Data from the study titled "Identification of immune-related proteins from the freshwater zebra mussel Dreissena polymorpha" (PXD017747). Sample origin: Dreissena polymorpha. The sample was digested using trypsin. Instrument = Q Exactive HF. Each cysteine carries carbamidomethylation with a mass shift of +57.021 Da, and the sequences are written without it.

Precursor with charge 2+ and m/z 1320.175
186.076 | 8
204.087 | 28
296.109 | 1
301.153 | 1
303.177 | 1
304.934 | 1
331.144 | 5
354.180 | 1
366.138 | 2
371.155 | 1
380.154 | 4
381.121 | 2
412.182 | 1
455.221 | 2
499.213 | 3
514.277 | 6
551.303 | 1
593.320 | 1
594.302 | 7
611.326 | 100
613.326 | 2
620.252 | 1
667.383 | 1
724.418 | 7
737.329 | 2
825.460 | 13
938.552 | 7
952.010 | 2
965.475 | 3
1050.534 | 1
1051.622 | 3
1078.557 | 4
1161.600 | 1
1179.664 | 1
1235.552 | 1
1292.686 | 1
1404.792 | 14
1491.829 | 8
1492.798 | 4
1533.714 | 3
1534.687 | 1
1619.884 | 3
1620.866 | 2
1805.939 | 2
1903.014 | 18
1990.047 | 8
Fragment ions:
303.177,y3 +GAR
514.277,y5 +PN
611.326,y6 +P
724.418,y7 +L
825.460,y8 +T
938.552,y9 +I
1051.622,y10 +L
1179.664,y11 +Q
1404.792,y13 +PQ
1491.829,y14 +S
1619.884,y15 +Q
1805.939,y17 +GE
1903.014,y18 +P
952.010,y18++
1990.047,y19 +S
331.144,b3 +GLC
737.329,b7
1235.552,b12
594.302,y6-NH3
354.180,internal PQQ
371.155,internal SPGE
381.121,internal CYG
412.182,internal PGEQ
499.213,internal PGEQS
Likeliest peptide: GLCYGVSPGEQSPQQLITLPPNGAR
Estimated probability: 0.90
Modifications: only the fixed ones | Elemental formula: C114H183N33O37S | Calculated monoisotopic mass: 2638.3173 Da | Share of listed intensity explained: 74% | Bond coverage: 15 of 24 | From protein: Complement component C3 (DPMN_128616, A0A9D4H4B5) | Protein positions: 863-887 | Organism: Dreissena polymorpha | Observed mass: 2638.335 Da | Order taken from the database: G1-C3, Y4-V6, G9-E10, P13-Q14, P21-N22, G23-R25